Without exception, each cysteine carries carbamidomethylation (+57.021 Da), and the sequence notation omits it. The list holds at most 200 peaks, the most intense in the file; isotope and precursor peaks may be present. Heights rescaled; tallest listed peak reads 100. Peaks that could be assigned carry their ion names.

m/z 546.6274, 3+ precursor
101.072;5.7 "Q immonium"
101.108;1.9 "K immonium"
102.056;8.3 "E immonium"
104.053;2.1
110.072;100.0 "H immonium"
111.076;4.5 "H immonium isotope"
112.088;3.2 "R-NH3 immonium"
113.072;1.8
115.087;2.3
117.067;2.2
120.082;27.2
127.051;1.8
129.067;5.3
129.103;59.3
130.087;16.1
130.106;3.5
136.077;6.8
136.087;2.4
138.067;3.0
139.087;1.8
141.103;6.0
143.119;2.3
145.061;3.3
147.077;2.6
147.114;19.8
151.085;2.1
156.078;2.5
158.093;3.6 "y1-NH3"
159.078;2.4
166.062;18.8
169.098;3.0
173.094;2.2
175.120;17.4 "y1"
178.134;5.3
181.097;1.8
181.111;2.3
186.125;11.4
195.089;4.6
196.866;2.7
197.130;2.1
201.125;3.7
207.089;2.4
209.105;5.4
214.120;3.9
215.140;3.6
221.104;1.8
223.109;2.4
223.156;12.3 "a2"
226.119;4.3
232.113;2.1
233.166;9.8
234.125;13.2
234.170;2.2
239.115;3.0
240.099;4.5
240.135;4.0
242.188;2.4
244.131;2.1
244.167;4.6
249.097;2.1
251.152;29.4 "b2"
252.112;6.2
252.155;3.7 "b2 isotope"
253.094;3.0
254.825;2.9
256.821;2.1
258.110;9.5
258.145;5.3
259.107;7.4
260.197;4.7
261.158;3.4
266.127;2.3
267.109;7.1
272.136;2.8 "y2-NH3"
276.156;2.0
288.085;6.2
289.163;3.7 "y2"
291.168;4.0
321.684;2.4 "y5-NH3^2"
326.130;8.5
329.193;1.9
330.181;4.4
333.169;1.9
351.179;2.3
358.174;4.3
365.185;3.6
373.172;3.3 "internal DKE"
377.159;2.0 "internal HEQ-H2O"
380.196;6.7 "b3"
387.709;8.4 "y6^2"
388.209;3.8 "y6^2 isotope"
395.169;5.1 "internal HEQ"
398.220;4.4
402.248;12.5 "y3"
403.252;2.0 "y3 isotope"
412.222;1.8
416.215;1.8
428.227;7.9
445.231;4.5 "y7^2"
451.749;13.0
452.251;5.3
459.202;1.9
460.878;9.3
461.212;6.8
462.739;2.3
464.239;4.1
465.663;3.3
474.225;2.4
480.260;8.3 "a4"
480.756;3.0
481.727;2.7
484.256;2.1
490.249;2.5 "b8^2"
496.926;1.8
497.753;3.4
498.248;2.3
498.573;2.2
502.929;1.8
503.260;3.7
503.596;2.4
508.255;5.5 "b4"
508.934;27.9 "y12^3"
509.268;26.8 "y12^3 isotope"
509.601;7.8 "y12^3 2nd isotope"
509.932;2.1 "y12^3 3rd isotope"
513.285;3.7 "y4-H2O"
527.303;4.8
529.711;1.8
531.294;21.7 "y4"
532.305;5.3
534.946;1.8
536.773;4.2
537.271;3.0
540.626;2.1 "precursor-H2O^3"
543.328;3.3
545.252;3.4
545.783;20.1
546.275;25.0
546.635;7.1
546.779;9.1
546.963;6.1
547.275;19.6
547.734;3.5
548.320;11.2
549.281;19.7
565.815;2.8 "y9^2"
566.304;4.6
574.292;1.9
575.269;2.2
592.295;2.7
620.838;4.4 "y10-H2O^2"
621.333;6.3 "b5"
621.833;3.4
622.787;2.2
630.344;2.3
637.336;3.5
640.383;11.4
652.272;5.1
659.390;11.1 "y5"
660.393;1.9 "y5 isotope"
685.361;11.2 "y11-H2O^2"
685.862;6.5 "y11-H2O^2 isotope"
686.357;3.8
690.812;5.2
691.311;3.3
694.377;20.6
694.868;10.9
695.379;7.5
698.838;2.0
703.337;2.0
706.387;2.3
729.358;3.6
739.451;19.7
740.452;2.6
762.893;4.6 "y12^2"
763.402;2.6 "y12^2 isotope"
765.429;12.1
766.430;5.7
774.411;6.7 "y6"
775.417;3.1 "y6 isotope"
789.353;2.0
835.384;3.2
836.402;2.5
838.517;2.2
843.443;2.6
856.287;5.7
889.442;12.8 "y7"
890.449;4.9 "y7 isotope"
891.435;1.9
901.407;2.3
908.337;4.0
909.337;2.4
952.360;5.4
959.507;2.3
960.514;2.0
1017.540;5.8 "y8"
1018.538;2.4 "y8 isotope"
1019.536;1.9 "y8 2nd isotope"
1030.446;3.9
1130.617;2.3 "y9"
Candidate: LHEQLKDDKELNR
Probability: 99%
Also possible: none close
Modifications: none | Chemical formula: C69H116N22O24 | Calculated mass: 1636.8533 Da | Precursor mass error: +4.3 ppm | Share of listed intensity explained: 35% | Backbone bonds with an ion: 12 of 12 | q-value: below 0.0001
Looks chimeric with: FLHNVEGDHQSTEK/3 at m/z 547.60, with y1 147.114, y2 276.156, b3 398.220, y4 464.239, y5 592.295, y6 729.358, y8 901.407, y9 1030.446

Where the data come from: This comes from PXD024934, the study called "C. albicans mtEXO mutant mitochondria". The sample material stems from Candida albicans. Sample conditions: material: isolated mitochondria; extract: FASP trypsin digest. Enzyme used for proteolysis: trypsin. Instrument = LTQ Orbitrap Elite; fragmentation = HCD.